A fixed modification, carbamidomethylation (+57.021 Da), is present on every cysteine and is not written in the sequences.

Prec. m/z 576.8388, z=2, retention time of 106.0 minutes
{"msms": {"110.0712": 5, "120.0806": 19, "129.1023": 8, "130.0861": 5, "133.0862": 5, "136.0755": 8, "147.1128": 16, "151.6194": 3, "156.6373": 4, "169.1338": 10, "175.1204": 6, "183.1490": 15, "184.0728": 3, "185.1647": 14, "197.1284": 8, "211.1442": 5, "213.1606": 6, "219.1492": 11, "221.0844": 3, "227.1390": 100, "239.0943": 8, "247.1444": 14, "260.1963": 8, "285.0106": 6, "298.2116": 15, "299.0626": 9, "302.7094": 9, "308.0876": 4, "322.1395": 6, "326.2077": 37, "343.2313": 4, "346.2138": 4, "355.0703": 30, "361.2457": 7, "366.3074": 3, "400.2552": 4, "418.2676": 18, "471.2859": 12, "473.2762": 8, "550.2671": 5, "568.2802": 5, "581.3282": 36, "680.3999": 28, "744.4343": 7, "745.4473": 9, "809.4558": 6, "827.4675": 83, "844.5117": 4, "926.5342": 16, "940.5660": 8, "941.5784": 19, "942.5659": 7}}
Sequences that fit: {"[Acetyl]-ALVFVYGTLK": "99%"}
Modifications: acetylation on the N-terminus | Formula: C57H89N11O14 | Matched intensity: 69% | Bond coverage: 8 of 9 | Species: Homo sapiens | Observed mass: 1151.663 Da | Residues whose order the peaks leave open: A1-L2
Marked peaks:
y1 +K: 147.1128
y2 +L: 260.1963
y3 +T: 361.2457
y4 +G: 418.2676
y5 +Y: 581.3282
y6 +V: 680.3999
y7 +F: 827.4675
y8 +V: 926.5342
b2 +[Acetyl]-AL: 227.1390
b3 +V: 326.2077
b4 +F: 473.2762
y1-18: 129.1023
y1-17: 130.0861
y3-18: 343.2313
y4-18: 400.2552
y7-18: 809.4558
a3: 298.2116
internal LV-28: 185.1647
internal LV: 213.1606
internal VF-28: 219.1492
internal VF: 247.1444
internal YGT: 322.1395
internal VFV: 346.2138
imm(F): 120.0806
imm(Y): 136.0755

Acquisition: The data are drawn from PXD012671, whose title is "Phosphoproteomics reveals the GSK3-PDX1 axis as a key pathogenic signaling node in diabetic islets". Species in the dataset: Homo sapiens and Mus musculus. The sample: material: pancreatic islets. The proteins had been digested by trypsin. These are HCD spectra acquired on Q Exactive.